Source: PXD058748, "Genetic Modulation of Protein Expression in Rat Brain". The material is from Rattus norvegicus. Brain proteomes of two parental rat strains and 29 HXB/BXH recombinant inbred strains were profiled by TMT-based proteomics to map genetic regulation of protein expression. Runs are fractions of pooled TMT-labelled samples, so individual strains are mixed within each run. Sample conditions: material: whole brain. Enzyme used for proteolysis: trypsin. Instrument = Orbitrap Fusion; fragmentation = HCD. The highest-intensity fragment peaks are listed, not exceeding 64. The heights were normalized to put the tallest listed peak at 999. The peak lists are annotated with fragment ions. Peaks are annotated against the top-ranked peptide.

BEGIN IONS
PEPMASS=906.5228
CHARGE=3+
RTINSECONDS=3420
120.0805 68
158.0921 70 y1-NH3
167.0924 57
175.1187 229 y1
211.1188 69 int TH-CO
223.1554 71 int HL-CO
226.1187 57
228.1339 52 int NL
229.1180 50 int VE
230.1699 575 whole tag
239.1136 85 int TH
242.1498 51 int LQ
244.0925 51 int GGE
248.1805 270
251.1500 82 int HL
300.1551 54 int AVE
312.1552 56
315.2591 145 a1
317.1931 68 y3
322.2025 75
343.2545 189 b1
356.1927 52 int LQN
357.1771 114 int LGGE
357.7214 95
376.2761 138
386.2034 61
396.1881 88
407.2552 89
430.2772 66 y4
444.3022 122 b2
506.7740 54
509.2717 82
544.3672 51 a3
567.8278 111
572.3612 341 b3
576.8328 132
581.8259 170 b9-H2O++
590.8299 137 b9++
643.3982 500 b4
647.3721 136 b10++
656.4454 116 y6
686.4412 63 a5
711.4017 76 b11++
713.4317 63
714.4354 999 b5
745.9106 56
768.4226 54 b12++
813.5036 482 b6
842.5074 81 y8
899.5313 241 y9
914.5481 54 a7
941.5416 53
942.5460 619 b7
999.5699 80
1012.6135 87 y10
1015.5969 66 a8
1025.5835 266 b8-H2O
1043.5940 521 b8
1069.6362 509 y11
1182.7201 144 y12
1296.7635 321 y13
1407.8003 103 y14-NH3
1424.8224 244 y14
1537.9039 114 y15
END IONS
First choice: [TMT6plex]-LTQAAVETHLQNLGLGGELILAAR
ID confidence: 99%
Modifications: a TMT 6/10/11-plex tag on the N-terminus
Chemical formula: C117[13C]4H206N33[15N]O36
Monoisotopic mass: 2716.5439 Da
Mass error: +1.0 ppm
Intensity explained: 84%
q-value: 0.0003
Precursor neutral mass: 2716.547 Da
Residues whose order the peaks leave open: G17-E18